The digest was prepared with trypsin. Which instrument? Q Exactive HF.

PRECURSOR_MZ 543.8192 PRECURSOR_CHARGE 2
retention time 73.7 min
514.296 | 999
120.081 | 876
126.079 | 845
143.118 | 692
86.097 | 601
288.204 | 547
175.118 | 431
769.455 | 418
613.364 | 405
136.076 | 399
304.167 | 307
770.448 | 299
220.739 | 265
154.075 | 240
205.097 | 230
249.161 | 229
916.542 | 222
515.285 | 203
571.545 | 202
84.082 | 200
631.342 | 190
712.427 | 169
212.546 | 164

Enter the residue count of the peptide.
Peptide length = 10 residues.

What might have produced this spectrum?
GIFGVVPEIR, 98%

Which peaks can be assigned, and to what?
mz,ion
86.10,immonium L/I
120.08,immonium F
143.12,a2
175.12,y1
205.10,internal FG
288.20,y2
304.17,internal FGV
514.30,y4
613.36,y5
712.43,y6
769.46,y7